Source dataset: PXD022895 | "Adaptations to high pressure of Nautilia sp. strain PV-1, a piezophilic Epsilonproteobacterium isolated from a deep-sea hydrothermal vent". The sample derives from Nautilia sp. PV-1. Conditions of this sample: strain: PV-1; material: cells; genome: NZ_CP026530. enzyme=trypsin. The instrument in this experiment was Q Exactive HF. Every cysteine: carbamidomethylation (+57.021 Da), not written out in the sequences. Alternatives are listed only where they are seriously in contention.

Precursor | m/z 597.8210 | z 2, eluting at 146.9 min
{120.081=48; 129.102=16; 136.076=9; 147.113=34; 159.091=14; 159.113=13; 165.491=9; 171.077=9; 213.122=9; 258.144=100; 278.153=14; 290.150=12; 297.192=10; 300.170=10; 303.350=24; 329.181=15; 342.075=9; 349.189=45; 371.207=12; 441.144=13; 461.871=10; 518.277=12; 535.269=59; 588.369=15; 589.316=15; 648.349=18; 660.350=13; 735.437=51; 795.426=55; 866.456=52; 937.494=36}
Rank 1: SGLAAFLWAMK 99%
Mods: none
Matched intensity: 73%
From protein: Succinyl-diaminopimelate desuccinylase (dapE, B9L8Q2)
Location: 98-108
Fragment annotation: 120.081 is imm F | 129.102 is y1-H2O | 147.113 is y1 | 159.091 is imm W | 258.144 is b3 | 278.153 is y2 | 290.150 is int. AAF | 300.170 is int. LW | 329.181 is b4 | 349.189 is y3 | 371.207 is int. LWA | 518.277 is int. AFLW | 535.269 is y4 | 648.349 is y5 | 795.426 is y6 | 866.456 is y7 | 937.494 is y8